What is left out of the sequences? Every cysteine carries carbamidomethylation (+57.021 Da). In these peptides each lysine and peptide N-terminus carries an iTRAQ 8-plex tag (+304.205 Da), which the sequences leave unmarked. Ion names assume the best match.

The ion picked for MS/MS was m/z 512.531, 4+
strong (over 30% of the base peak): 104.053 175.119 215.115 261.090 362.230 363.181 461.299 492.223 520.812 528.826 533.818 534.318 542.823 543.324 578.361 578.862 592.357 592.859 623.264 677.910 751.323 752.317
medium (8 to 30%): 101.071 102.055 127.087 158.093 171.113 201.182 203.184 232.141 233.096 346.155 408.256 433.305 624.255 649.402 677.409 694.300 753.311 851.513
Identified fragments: 175.119 y1 | 232.141 y2 | 363.181 y3 | 492.223 y4 | 623.264 y5 | 694.300 y6 | 751.323 y7 | 362.230 b1 | 461.299 b2 | 408.256 b5^2 | 542.823 b8^2 | 592.357 b9^2 | 677.409 b11^2 | 158.093 y1-NH3 | 215.115 y2-NH3 | 346.155 y3-NH3 | 533.818 b8-H2O^2 | 433.305 a2 | 171.113 internal-LG | 233.096 internal-ME-CO | 261.090 internal-ME | 102.055 E immonium | 104.053 M immonium | 534.318 b8-H2O^2 isotope | 543.324 b8^2 isotope | 592.859 b9^2 isotope
Candidate sequences:
1) GVPTRPATVLGAMEMGR, 0.99
Modifications: only the fixed ones; Calculated monoisotopic mass: 2046.1021 Da; Bonds covered: 12 of 16; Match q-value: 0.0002; Neutral mass: 2046.095 Da; Residues the ladder does not order: P3-R5, P6-T8

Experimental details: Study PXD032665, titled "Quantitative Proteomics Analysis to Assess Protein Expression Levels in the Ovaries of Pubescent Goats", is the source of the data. The sample originates from Capra hircus. Sample conditions: strain: Anhui white goat; material: ovary; itraq mix: prepubertal and pubertal ovaries. Enzymatic digestion was performed using trypsin. MS used: Q Exactive HF.